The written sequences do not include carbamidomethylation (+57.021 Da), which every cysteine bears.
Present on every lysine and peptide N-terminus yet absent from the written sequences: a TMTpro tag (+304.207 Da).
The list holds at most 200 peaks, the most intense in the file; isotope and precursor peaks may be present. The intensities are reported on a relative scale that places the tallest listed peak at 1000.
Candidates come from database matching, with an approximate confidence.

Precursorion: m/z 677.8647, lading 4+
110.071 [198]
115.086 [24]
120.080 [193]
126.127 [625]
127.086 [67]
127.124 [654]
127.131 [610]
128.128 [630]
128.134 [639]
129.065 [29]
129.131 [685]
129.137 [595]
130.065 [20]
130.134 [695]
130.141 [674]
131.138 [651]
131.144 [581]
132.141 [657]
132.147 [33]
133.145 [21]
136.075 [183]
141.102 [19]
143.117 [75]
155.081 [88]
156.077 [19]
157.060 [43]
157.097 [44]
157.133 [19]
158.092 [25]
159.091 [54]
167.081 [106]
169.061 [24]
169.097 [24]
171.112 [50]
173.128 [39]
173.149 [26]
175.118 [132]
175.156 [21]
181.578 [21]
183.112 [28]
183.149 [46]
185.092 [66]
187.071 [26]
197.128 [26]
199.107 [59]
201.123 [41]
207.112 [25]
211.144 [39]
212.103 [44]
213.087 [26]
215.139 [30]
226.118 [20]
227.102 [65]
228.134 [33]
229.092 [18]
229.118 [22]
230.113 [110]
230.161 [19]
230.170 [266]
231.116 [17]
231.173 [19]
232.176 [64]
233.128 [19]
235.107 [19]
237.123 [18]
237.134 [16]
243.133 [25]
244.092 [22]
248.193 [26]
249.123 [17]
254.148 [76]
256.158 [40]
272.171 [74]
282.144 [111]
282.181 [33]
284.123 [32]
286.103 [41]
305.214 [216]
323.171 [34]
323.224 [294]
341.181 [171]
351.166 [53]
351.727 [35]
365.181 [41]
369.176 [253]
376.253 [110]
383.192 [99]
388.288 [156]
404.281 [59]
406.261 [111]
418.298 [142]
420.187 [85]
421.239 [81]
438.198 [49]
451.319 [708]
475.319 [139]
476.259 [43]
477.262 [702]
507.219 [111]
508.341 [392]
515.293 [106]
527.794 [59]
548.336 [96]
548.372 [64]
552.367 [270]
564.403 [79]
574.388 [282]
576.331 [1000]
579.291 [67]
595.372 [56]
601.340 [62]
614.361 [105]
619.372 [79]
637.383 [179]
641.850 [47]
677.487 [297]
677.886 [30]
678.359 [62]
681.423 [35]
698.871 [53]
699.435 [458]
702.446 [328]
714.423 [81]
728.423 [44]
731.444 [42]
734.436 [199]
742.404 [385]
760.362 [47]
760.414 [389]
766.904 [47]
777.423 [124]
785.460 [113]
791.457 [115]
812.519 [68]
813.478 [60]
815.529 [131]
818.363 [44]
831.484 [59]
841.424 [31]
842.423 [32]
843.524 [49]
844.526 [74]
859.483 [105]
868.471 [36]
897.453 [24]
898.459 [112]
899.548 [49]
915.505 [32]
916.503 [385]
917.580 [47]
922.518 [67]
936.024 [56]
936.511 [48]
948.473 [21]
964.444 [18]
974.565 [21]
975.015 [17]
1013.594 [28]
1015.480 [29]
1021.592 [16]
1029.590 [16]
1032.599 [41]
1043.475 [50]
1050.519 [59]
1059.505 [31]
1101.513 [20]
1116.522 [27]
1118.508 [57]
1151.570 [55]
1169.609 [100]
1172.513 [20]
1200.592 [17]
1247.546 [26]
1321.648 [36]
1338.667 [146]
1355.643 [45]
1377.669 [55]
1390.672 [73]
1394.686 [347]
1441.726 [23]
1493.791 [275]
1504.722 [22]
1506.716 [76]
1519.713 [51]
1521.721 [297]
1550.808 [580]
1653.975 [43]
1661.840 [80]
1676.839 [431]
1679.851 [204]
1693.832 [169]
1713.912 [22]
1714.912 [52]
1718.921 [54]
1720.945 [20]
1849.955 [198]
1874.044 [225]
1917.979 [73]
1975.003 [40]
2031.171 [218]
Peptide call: GDVPSVGLEGPNIDLQGPEGK with a sodium ion in place of a proton (+21.982 Da); the site is not settled (highly likely)
Species: Mus musculus
Observed mass: 2707.430 Da
What each peak is:
* 126.127 = reporter ion
* 127.086 = internal-GP-28
* 127.124 = reporter ion
* 127.131 = reporter ion
* 128.128 = reporter ion
* 128.134 = reporter ion
* 129.131 = reporter ion
* 129.137 = reporter ion
* 130.134 = reporter ion
* 130.141 = reporter ion
* 131.138 = reporter ion
* 131.144 = reporter ion
* 132.141 = reporter ion
* 132.147 = reporter ion
* 133.145 = reporter ion
* 143.117 = internal-GL-28
* 155.081 = internal-GP
* 157.097 = internal-VG
* 167.081 = internal-PS-18
* 169.061 = internal-EG-18
* 171.112 = internal-GL
* 185.092 = internal-PS
* 187.071 = internal-EG
* 197.128 = internal-VP
* 199.107 = internal-PE-28
* 212.103 = internal-PN
* 215.139 = internal-LE-28
* 227.102 = internal-PE
* 228.134 = internal-NI
* 243.133 = internal-LE
* 284.123 = internal-EGP
* 305.214 = tag ion
* 341.181 = internal-PSVG
* 451.319 = y1
* 477.262 = b2
* 508.341 = y2
* 548.336 = a3
* 576.331 = b3
* 619.372 = y3-18
* 637.383 = y3
* 641.850 = y9^2
* 698.871 = y10^2
* 734.436 = y4
* 742.404 = b5-18
* 760.414 = b5
* 766.904 = y12-18^2
* 791.457 = y5
* 831.484 = a6
* 859.483 = b6
* 916.503 = b7
* 975.015 = y16^2
* 1029.590 = b8
* 1032.599 = y7
* 1169.609 = y8
* 1493.791 = y11
* 1550.808 = y12
* 1661.840 = y13-18
* 1676.839 = b14
* 1679.851 = y13
* 1849.955 = y15
* 1917.979 = b16
* 1975.003 = b17

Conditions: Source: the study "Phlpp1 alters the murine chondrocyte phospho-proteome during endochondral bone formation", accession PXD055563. The sample comes from Mus musculus. Conditions of this sample: material: chondrocytes; extract: total protein (unenriched); fraction: 09. Peptides were generated by digestion with trypsin. For these measurements the instrument was Orbitrap Fusion Lumos.